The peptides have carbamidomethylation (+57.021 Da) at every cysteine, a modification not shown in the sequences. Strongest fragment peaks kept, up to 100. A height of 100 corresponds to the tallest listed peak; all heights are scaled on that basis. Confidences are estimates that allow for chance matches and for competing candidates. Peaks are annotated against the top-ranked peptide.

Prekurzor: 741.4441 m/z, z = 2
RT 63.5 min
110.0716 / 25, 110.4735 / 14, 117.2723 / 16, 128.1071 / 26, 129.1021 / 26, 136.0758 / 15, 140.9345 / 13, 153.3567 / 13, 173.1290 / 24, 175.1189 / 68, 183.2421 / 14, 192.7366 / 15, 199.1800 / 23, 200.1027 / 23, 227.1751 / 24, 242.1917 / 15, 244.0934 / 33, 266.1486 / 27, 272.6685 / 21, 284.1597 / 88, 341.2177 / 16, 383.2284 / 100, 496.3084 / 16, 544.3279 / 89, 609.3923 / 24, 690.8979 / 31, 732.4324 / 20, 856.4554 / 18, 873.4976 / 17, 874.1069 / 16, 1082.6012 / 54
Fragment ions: 175.1189 (y1); 544.3279 (y5); 873.4976 (y8); 284.1597 (b2); 383.2284 (b3); 496.3084 (b4); 609.3923 (b5); 856.4554 (y8-NH3); 266.1486 (b2-H2O); 128.1071 (a1); 732.4324 (prec-H2O 2+); 199.1800 (internal LL-CO); 227.1751 (internal LL); 341.2177 (internal QVL)
Likeliest peptide: [+42.0106]-LQVLLLTDGVGRR (prob. 90%)
Modified residues: acetylation on the N-terminus | Molecular formula: C65H116N20O19 | Matched intensity: 60% | Bond coverage: 6 of 12 | Organism: Homo sapiens

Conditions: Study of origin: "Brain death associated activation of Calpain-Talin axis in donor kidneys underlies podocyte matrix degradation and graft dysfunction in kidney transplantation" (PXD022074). The analysed material came from Homo sapiens. Experimental condition: run type: fraction series; material: kidney cortex biopsy, pooled; fraction: gel slice 03. The proteins underwent trypsin digestion. The instrument was Q Exactive HF.